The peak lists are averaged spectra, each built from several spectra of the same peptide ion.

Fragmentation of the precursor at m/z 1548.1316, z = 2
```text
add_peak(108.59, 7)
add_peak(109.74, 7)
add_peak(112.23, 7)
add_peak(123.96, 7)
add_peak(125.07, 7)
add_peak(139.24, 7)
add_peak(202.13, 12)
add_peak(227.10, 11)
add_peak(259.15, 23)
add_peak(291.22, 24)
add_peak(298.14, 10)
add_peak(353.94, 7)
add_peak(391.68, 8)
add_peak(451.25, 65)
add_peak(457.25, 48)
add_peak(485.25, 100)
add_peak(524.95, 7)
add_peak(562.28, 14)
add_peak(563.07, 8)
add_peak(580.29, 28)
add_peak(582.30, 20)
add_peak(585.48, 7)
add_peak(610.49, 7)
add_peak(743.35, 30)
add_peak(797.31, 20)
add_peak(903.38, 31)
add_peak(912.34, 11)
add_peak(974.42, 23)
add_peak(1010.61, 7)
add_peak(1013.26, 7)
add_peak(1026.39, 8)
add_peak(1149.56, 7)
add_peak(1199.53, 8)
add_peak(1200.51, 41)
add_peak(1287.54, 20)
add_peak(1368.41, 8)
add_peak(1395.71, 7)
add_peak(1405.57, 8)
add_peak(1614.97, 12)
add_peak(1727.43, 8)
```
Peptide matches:
#1 [iTRAQ4plex]-GGPEPPAS[Phospho]SEMDDNSLSPEAC[Carbamidomethyl]YEC[Carbamidomethyl]K[iTRAQ4plex], 50%
#2 [iTRAQ4plex]-GGPEPPASS[Phospho]EMDDNSLSPEAC[Carbamidomethyl]YEC[Carbamidomethyl]K[iTRAQ4plex], 35%
#3 [iTRAQ4plex]-GGPEPPASSEMDDNS[Phospho]LSPEAC[Carbamidomethyl]YEC[Carbamidomethyl]K[iTRAQ4plex], 10%
The peaks do not settle the modification site.
Source protein: Fibrillin-1 (Fbn1, Q61554) | Organism: Mus musculus
Fragment ions, assuming the first:
291.22 y_1
451.25 y_2
580.29 y_3
743.35 y_4
903.38 y_5
974.42 y_6
1200.51 y_8
1287.54 y_9
202.13 b_1
259.15 b_2
485.25 b_4
582.30 b_5
562.28 y_3-H2O
457.25 a_4
227.10 int. PE
298.14 int. PEA

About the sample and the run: The sample is from Mus musculus. Dissociation method: HCD.